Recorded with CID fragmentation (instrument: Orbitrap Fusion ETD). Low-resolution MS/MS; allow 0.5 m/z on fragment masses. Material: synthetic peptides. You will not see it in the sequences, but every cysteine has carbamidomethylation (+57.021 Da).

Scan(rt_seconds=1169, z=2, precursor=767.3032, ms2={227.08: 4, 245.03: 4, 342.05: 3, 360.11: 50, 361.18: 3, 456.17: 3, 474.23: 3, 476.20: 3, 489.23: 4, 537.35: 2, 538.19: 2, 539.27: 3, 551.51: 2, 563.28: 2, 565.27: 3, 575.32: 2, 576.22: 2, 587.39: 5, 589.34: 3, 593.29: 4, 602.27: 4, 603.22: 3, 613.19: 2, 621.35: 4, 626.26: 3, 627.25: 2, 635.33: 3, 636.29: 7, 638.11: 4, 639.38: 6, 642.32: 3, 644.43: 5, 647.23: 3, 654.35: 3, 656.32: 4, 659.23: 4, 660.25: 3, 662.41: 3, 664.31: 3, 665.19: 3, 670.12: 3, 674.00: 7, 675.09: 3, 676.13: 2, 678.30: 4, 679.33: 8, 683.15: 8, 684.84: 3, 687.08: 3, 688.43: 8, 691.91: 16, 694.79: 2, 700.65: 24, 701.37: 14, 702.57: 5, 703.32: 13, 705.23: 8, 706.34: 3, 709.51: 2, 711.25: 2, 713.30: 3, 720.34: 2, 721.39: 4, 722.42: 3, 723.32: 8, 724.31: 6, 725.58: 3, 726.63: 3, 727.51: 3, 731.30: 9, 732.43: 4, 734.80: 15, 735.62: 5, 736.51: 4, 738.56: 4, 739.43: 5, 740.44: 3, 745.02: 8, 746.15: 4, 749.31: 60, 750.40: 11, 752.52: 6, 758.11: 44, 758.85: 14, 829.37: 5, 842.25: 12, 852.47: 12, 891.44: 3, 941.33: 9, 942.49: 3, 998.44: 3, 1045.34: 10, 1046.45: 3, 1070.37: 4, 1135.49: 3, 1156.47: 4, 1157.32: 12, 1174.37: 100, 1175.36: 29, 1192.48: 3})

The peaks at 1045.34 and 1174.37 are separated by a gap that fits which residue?
Difference 129.03, in line with glutamate (E) (residue mass 129.04).

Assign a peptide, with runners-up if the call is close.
{"ASSMSEVHTDEPED": "confident"}

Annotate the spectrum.
b11 = 1174.37, y3 = 360.11, precursor-H2O 2+ = 758.11, b11 M+1 = 1175.36, b13 2+ = 700.65, b13-H2O 2+ = 691.91, y7 = 842.25, y10 = 1157.32, b10 = 1045.34, y8 = 941.33, y12-H2O 2+ = 679.33, y6 = 705.23, b8 = 829.37, b11-H2O = 1156.47, y4 = 489.23, b6 = 593.29, y2-H2O = 245.03, y9 = 1070.37, y8 M+1 = 942.49, b10 M+1 = 1046.45, y3-H2O = 342.05, y6 M+1 = 706.34, y3 M+1 = 361.18

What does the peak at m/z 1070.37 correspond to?
What appears at m/z 1070.37 is y9, namely the last 9 residues (EVHTDEPED), charge 1+.